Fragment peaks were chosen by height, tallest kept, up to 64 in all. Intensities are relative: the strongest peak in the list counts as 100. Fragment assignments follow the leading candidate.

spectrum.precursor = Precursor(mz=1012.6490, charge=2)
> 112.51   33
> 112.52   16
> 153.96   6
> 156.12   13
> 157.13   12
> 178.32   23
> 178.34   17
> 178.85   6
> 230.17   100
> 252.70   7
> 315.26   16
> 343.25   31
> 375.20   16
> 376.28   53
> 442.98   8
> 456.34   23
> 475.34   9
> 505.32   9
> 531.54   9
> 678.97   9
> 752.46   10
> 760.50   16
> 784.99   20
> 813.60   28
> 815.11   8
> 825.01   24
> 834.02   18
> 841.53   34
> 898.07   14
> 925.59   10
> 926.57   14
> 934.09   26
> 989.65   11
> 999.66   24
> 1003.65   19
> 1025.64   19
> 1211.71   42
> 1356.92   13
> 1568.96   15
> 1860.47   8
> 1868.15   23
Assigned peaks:
ion	m/z
y1 +K(+229.16)	376.28
y2 +E	505.32
y4 +K(+229.16)Y	1025.64
y6 +GE	1211.71
y7 +K(+229.16)	1568.96
y7++	784.99
y8++ +I	841.53
b1 +(+229.16)-L	343.25
b2 +I	456.34
b3 +K(+229.16)	813.60
b5 +GE	999.66
b6 +K(+229.16)	1356.92
b6++	678.97
b7++ +Y	760.50
b8++ +E	825.01
a1	315.26
precursor-H2O++	1003.65
whole tag	230.17
Proposed peptide: (+229.16)-LIK(+229.16)GEK(+229.16)YEK(+229.16) - high
PTMs: a TMT 6/10/11-plex tag on the N-terminus, a TMT 6/10/11-plex tag on K3, a TMT 6/10/11-plex tag on K6 and a TMT 6/10/11-plex tag on K9
Chemical formula: C83[13C]16H166N16[15N]4O23
Explained intensity: 61%
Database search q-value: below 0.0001
Organism: Homo sapiens
Measured neutral mass: 2023.283 Da
Residues whose order the peaks leave open: G4-E5

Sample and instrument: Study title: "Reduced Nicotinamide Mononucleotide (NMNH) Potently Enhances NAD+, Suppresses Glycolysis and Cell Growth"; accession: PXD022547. Material from Homo sapiens was analysed. Recorded for this sample: material: cultured cells. Proteins were digested with trypsin. The instrument was Orbitrap Fusion Lumos, and the fragmentation method was HCD.